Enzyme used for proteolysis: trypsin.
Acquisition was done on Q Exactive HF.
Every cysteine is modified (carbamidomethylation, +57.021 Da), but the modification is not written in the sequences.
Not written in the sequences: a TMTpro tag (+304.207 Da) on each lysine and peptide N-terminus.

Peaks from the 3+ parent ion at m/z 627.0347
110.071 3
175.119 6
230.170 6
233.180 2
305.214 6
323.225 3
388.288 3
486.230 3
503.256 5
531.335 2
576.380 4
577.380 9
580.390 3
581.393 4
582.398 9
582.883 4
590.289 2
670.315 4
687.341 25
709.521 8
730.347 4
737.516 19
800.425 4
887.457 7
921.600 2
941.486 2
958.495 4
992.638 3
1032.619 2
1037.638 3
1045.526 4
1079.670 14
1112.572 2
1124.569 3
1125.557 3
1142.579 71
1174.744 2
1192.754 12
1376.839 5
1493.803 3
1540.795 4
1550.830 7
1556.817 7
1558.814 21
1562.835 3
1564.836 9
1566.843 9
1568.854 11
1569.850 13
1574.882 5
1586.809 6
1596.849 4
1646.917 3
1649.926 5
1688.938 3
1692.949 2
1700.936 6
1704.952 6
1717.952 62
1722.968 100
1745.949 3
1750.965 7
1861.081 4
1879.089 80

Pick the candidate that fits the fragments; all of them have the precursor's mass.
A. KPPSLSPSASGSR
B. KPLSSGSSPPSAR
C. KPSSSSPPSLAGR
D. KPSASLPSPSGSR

KPSASLPSPSGSR, option D.

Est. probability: 99%
Ions assigned: 175.119 = y1, 305.214 = cleaved tag, 486.230 = y5-NH3, 503.256 = y5, 531.335 = b5-H2O++, 590.289 = y6, 670.315 = y7-NH3, 687.341 = y7, 709.521 = a1, 737.516 = b1, 800.425 = y8, 887.457 = y9, 921.600 = b3, 958.495 = y10, 992.638 = b4, 1045.526 = y11, 1079.670 = b5, 1124.569 = y12-H2O, 1125.557 = y12-NH3, 1142.579 = y12, 1174.744 = b6-H2O, 1192.754 = b6, 1376.839 = b8, 1879.089 = prec